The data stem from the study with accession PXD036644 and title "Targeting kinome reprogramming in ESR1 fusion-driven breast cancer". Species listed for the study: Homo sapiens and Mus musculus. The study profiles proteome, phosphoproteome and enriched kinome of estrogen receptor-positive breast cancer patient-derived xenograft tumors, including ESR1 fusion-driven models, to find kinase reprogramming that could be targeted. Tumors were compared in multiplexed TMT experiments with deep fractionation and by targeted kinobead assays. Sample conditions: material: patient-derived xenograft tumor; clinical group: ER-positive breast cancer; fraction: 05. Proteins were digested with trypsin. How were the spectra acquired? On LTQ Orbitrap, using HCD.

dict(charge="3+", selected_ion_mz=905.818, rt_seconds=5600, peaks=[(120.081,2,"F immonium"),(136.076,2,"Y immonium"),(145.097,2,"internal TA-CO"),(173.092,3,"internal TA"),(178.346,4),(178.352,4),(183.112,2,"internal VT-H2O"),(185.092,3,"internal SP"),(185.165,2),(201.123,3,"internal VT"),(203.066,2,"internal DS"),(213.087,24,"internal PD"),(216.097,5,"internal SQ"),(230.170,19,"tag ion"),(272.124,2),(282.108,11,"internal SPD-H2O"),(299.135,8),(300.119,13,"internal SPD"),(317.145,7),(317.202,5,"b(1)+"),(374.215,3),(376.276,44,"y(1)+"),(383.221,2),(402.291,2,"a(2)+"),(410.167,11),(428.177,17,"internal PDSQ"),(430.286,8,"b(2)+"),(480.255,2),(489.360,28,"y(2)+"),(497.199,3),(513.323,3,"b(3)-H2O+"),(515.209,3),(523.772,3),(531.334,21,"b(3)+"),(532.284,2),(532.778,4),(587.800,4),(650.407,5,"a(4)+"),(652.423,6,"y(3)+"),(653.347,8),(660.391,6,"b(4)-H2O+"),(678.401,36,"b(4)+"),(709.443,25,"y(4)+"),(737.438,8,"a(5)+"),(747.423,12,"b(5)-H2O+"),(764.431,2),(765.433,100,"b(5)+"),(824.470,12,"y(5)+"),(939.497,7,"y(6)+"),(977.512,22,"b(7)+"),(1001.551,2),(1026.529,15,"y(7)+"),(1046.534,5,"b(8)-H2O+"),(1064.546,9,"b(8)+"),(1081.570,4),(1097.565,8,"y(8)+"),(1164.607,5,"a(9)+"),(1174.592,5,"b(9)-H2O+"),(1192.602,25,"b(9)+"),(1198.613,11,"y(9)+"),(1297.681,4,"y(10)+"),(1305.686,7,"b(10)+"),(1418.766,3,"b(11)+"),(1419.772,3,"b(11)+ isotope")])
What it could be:
1) [TMT6plex]-SLTFSPDSQLLVTASDDGYIK[TMT6plex] | near certain, 99%
Monoisotopic mass: 2714.4420 Da | Share of listed intensity explained: 87% | Cleavages seen: 19 of 20 | Measured neutral mass: 2714.432 Da | Order taken from the database: P6-D7